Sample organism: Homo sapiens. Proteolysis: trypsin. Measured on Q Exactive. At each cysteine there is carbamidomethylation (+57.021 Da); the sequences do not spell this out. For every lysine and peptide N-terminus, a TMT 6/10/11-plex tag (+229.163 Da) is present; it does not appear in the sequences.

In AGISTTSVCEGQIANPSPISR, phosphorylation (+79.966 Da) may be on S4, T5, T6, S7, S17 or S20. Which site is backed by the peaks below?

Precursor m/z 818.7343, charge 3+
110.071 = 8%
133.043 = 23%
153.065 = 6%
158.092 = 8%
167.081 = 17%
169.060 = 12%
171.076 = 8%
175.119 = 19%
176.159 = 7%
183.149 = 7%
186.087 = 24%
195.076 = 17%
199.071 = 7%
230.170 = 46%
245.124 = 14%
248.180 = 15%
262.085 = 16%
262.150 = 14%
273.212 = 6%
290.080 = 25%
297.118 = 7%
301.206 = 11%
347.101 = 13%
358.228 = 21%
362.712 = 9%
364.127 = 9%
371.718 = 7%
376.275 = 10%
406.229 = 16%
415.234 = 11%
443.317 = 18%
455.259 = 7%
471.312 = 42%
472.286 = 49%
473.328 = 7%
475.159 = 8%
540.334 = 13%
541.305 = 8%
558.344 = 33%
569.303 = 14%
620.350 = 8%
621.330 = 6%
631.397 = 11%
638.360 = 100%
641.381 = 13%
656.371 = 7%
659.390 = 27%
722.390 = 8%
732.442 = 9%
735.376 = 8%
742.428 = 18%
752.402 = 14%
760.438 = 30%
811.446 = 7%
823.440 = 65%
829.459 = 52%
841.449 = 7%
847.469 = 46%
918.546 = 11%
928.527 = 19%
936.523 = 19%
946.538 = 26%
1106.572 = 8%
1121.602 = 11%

A fit to y2 at 262.150 and y4 at 472.286 is obtained with S17 and not with S20. b7 at 847.469, b8 at 946.538 and b9 at 1106.572 can be matched with the modification on S17, but not with it on S7. With the modification on S17 there is a fit to b6 at 760.438, b7 at 847.469 and b8 at 946.538; with it on T6 there is not. The modified residue is S17: AGISTTSVCEGQIANPS[Phospho]PISR.

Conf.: 99%
Peak identities:
175.119 → y1
262.150 → y2
472.286 → y4
301.206 → b1
358.228 → b2
471.312 → b3
558.344 → b4
659.390 → b5
760.438 → b6
847.469 → b7
946.538 → b8
1106.572 → b9
158.092 → y1-NH3
245.124 → y2-NH3
455.259 → y4-NH3
541.305 → y5-H3PO4
638.360 → y6-H3PO4
752.402 → y7-H3PO4
823.440 → y8-H3PO4
936.523 → y9-H3PO4
1121.602 → y11-H3PO4
540.334 → b4-H2O
641.381 → b5-H2O
742.428 → b6-H2O
829.459 → b7-H2O
928.527 → b8-H2O
273.212 → a1
443.317 → a3
631.397 → a5
732.442 → a6
918.546 → a8
186.087 → int GQ
262.085 → int CE-CO
290.080 → int CE
347.101 → int CEG
475.159 → int CEGQ
133.043 → Imm-C(cam)
230.170 → tag ion